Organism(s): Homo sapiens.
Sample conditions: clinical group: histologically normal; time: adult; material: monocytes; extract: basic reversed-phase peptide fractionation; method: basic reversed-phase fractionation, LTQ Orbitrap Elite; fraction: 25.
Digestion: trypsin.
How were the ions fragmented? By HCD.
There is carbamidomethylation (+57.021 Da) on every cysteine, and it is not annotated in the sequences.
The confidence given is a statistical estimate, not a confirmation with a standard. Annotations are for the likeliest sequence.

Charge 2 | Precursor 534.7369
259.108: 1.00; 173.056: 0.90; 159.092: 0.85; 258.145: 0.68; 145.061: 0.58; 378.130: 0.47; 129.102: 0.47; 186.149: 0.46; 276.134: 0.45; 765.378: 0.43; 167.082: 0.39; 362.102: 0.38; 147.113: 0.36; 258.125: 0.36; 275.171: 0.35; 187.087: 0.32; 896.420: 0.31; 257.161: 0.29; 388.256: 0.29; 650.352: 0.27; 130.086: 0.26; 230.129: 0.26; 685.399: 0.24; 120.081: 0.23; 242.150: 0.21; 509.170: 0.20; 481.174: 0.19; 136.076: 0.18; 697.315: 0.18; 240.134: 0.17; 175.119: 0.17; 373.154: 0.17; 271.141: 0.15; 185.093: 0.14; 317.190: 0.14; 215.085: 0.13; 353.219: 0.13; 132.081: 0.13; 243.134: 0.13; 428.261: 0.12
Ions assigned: 147.113 [y1+], 275.171 [y2+], 388.256 [y3+], 650.352 [y5+], 765.378 [y6+], 896.420 [y7+], 173.056 [b1+], 129.102 [y1-H2O+], 130.086 [y1-NH3+], 257.161 [y2-H2O+], 258.145 [y2-NH3+], 145.061 [a1+], 362.102 [internal-MDD], 378.130 [internal-DDF], 509.170 [internal-MDDF], 120.081 [F immonium]
Possible identities: {"[+43.0058]-EMDDFLQK": 0.99}
Molecular formula: C45H69N11O17S; Monoisotopic mass: 1067.4594 Da; Precursor error: -0.1 ppm; Explained intensity: 49%; Protein match: Phosphomannomutase 2 (PMM2, O15305); Residues whose order the peaks leave open: D4-F5